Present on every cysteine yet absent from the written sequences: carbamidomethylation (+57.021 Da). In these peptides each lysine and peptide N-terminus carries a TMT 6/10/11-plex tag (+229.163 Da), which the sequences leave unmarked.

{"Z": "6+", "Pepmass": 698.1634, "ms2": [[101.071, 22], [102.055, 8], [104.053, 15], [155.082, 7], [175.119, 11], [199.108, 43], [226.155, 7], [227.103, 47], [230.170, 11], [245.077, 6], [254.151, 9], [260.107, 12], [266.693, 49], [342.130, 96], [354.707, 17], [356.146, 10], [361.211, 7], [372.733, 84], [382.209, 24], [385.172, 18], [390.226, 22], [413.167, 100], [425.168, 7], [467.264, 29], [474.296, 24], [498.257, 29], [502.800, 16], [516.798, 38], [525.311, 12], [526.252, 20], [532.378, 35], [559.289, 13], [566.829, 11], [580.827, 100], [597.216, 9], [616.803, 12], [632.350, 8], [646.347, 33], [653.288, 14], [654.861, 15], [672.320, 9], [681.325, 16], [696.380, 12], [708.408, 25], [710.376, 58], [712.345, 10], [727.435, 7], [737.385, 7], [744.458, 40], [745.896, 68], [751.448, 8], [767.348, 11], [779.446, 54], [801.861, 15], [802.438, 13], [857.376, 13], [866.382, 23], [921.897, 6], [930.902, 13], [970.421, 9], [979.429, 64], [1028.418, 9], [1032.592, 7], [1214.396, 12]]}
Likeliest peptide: MLPHAPGVQMQAIPEDAIPEES(ph)GDEDEEDPDKR
Confidence: 0.99
Could also be: none
Theoretical neutral mass: 4182.9169 Da
Mass error: +4.7 ppm
Matched intensity: 87%
Bonds covered: 19 of 32
From protein: Histone deacetylase 1 (Hdac1, Q4QQW4)
Species: Rattus norvegicus
Neutral mass: 4182.937 Da
Order not fixed by the main ion series: P3-H4, P6-G7, P14-I18, P19-S22, G23-D24, E27-D29, P30-D31
Assignments:
101.071 imm(Q)
102.055 imm(E)
104.053 imm(M)
155.082 int(PG)
175.119 y1
199.108 int(PE-CO)
227.103 int(PE)
230.170 whole tag
245.077 int(ED)
254.151 int(PGV)
260.107 int(QM)
266.693 y2^2
342.130 int(PED)
354.707 b4^2
356.146 int(PEE)
361.211 b1
372.733 y4^2
382.209 int(PGVQ)
390.226 b5^2
413.167 int(PEDA)
467.264 b7^2
474.296 b2
516.798 b8^2
526.252 int(PEDAI)
532.378 y2
559.289 y7^2
580.827 b9^2
616.803 y8^2
646.347 b10^2
672.320 y9-H2O^2
681.325 y9^2
708.408 b4
710.376 b11^2
727.435 y4-NH3
737.385 b12-NH3^2
744.458 y4
745.896 b12^2
751.448 a5
767.348 y11^2
779.446 b5
801.861 y12-H3PO4^2
802.438 b13^2
866.382 y13-H3PO4^2
930.902 y14-H3PO4^2
979.429 y15-H3PO4^2
1028.418 y15^2
1032.592 b8

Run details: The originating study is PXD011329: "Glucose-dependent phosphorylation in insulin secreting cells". The sample material stems from Rattus norvegicus. Conditions of this sample: strain: INS-1E; material: cell lysate; medium: Krebs-Ringer bicarbonate HEPES buffer; extract: TiO2 phosphopeptide-enriched; multiplexed conditions: high glucose 16.7 mM and low glucose 2.5 mM at 5, 30 and 60 min. The digest was prepared with trypsin. The mass spectrometer was LTQ Orbitrap Elite.